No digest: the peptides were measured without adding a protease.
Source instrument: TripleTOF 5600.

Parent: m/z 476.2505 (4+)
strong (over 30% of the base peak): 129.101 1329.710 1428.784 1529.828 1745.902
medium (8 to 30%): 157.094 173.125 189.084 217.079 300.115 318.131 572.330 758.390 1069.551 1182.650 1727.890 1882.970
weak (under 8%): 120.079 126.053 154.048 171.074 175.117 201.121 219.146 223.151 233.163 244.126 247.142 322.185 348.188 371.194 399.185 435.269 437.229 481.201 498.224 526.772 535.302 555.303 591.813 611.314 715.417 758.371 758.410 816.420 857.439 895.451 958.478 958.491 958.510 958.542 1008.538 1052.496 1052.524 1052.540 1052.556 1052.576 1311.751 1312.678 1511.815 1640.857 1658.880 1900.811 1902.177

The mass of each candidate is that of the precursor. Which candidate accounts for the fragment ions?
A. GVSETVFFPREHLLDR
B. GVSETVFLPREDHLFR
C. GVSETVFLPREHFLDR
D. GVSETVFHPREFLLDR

Answer B: GVSETVFLPREDHLFR.

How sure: secure
Annotation: 175.117 y1 +R; 322.185 y2 +F; 435.269 y3 +L; 572.330 y4 +H; 816.420 y6 +ED; 1069.551 y8 +PR; 1182.650 y9 +L; 591.813 y9^2+; 1329.710 y10 +F; 1428.784 y11 +V; 1529.828 y12 +T; 1658.880 y13 +E; 1745.902 y14 +S; 437.229 y14^4+; 157.094 b2 +GV; 244.126 b3 +S; 1727.890 b15; 555.303 y4-NH3; 1052.524 y8-NH3; 526.772 y8-NH3^2+; 1511.815 y12-H2O; 1640.857 y13-H2O; 535.302 b10-NH3^2+; 1312.678 b12-H2O; 129.101 a2; 173.125 int(TV-CO); 189.084 int(SE-CO); 201.121 int(TV); 217.079 int(SE); 219.146 int(VF-CO); 247.142 int(VF); 300.115 int(SET-H2O); 318.131 int(SET); 348.188 int(TVF); 498.224 int(PRED); 120.079 imm F